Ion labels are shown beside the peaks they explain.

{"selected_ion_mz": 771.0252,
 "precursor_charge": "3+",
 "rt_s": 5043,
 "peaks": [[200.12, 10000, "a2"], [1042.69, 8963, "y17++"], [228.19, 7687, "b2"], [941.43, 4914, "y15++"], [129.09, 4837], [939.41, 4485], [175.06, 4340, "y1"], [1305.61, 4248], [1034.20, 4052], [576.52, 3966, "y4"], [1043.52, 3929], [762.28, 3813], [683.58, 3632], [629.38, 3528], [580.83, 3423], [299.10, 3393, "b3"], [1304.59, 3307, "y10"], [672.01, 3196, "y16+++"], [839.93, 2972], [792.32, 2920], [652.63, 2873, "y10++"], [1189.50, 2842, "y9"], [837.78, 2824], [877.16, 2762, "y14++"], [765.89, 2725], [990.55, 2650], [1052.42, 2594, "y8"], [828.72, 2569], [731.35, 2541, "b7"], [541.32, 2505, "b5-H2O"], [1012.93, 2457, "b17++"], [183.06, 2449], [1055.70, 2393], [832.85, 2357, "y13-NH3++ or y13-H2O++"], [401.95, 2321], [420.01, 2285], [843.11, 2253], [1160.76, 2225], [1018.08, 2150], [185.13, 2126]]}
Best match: NLAMEATYIN(deam)HNFSQQC(cam)LR (low, 50%); or NLAMEATYINHNFSQ(deam)QC(cam)LR (low, 45%)
From protein: Eukaryotic translation initiation factor 3 subunit D (EIF3D, O15371) | Protein positions: 311-329 | Organism: Homo sapiens

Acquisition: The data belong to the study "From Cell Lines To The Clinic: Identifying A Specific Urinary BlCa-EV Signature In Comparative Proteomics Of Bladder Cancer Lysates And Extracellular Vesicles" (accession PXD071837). The sample analysed here came from Homo sapiens. The peptides result from digestion with trypsin. Acquisition: HCD on Orbitrap Eclipse. Fragment m/z values are accurate only to about 0.5.